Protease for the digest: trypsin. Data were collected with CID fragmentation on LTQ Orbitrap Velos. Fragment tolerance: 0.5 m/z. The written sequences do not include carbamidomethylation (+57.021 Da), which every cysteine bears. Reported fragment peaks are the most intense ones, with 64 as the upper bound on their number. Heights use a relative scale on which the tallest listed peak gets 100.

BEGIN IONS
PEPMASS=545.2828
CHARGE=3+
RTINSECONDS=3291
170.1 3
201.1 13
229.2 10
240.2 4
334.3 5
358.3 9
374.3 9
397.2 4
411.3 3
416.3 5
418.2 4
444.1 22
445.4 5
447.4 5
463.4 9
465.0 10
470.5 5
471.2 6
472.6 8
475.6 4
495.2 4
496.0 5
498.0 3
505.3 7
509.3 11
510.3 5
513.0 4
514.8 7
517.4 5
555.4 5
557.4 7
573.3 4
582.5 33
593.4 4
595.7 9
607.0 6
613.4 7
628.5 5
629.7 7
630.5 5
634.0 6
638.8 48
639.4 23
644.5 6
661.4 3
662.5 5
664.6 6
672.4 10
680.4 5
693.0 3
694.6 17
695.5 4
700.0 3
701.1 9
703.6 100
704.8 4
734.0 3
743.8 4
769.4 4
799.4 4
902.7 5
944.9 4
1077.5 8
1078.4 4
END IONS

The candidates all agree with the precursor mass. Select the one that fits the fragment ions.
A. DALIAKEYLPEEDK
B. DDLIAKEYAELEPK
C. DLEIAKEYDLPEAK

C, namely DLEIAKEYDLPEAK.

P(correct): 0.99
Ions assigned:
444.1  y4+
557.4  y5+
672.4  y6+
418.2  y7++
582.5  y10++
638.8  y11++
703.6  y12++
229.2  b2+
358.3  b3+
471.2  b4+
799.4  b7+
1077.5  b9+
595.7  b10++
644.5  b11++
694.6  y12-H2O++
463.4  y12-H2O+++
201.1  a2+ or y2-NH3+
1078.4  b9+ isotope